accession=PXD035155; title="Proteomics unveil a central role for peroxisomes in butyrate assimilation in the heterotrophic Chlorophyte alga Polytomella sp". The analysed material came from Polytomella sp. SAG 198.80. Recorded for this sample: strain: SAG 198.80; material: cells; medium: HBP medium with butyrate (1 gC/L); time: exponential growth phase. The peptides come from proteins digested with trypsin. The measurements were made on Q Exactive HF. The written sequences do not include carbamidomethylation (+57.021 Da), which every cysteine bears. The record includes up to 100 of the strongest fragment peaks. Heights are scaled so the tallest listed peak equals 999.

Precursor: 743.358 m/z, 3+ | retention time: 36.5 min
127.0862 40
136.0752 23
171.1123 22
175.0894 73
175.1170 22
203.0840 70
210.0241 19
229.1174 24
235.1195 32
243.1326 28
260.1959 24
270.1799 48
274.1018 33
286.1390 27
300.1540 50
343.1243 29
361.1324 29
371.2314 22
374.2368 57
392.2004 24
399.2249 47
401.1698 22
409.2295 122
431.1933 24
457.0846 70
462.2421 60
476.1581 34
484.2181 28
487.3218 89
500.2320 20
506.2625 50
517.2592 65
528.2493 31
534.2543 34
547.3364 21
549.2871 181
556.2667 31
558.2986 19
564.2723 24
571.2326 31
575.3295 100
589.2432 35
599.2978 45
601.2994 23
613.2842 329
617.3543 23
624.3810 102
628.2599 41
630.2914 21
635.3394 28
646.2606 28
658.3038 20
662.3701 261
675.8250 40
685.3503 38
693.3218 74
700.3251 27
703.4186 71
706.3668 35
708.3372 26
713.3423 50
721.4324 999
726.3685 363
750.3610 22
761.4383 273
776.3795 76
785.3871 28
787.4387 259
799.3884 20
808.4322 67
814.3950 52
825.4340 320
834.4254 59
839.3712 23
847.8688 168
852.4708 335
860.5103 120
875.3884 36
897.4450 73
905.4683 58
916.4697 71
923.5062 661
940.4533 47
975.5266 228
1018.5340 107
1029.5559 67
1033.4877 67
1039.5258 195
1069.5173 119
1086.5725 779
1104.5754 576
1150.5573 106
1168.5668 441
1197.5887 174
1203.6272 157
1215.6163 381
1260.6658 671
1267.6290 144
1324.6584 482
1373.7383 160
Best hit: AMIDSSADLGVEDVVIGM[Oxidation]PHR (prob. 0.99)
Elemental formula: C93H154N26O33S2; Intensity explained: 45%; Backbone bonds with an ion: 12 of 20; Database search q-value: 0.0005; Protein: 2-oxoglutarate dehydrogenase, mitochondrial (PPAR00522_LOCUS21743, A0A7S0YTI5); Location: 275-295; Observed mass: 2227.052 Da; Residues the ladder does not order: A1-M2, I3-D4, S5-L9, D13-V14, P19-H20
Ions assigned: y1 +R (175.1170), y3 +PH (409.2295), y4 +M[Oxidation] (556.2667), y5 +G (613.2842), y6 +I (726.3685), y7 +V (825.4340), y9 +DV (1039.5258), y10 +E (1168.5668), y11 +V (1267.6290), y12 +G (1324.6584), b2 +AM (203.0840), b4 +ID (431.1933), y3-17 (392.2004), y5-64 (549.2871), y6-64 (662.3701), y7-64 (761.4383), y8-64 (860.5103), y9-64 (975.5266), y10-64 (1104.5754), y10-18 (1150.5573), y12-64 (1260.6658), y13-64 (1373.7383), a2 (175.0894), int. LGV (270.1799), int. SAD (274.1018), int. DLG (286.1390), int. ADL (300.1540), int. DSSA (361.1324)